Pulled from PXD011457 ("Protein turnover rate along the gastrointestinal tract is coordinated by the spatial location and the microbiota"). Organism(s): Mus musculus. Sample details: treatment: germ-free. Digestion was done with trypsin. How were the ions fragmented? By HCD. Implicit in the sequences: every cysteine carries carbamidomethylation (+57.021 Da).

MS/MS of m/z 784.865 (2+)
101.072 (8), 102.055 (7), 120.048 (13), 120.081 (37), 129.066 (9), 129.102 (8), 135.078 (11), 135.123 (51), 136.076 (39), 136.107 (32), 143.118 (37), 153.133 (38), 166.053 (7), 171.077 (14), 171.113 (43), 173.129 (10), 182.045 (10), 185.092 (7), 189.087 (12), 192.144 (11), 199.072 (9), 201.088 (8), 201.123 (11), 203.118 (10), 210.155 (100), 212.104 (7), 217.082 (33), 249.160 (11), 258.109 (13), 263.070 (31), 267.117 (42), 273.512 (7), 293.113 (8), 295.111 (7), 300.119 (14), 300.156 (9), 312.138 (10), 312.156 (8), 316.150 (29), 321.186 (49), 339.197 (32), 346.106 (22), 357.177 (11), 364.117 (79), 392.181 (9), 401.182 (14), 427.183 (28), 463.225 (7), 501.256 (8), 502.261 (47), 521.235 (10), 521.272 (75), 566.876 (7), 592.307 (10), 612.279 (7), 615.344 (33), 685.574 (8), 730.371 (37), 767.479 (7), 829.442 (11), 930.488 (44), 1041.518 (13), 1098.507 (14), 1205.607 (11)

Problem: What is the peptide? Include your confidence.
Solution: TDM(ox)FQTVDLYEGK(+6)
Confidence: 99%

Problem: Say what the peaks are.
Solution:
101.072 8 Imm-Q
102.055 7 Imm-E
120.048 13 ?
120.081 37 Imm-F
129.066 9 ?
129.102 8 ?
135.078 11 ?
135.123 51 y1-H2O
136.076 39 Imm-Y
136.107 32 y1-NH3
143.118 37 ?
153.133 38 y1
166.053 7 ?
171.077 14 ?
171.113 43 ?
173.129 10 int TV-CO
182.045 10 ?
185.092 7 ?
189.087 12 a2
192.144 11 y2-H2O
199.072 9 b2-H2O
201.088 8 ?
201.123 11 int TV
203.118 10 ?
210.155 100 y2
212.104 7 ?
217.082 33 b2
249.160 11 ?
258.109 13 ?
263.070 31 int DM(ox)
267.117 42 int M(ox)F-CO
273.512 7 ?
293.113 8 int YE
295.111 7 int M(ox)F
300.119 14 b3-CH4SO
300.156 9 ?
312.138 10 ?
312.156 8 ?
316.150 29 int TVD
321.186 49 y3-H2O
339.197 32 y3
346.106 22 b3-H2O
357.177 11 y6-NH3²⁺
364.117 79 b3
392.181 9 int DLY
401.182 14 ?
427.183 28 ?
463.225 7 ?
501.256 8 ?
502.261 47 y4
521.235 10 ?
521.272 75 ?
566.876 7 ?
592.307 10 ?
612.279 7 ?
615.344 33 y5
685.574 8 ?
730.371 37 y6
767.479 7 ?
829.442 11 y7
930.488 44 y8
1041.518 13 y9-NH3
1098.507 14 ?
1205.607 11 y10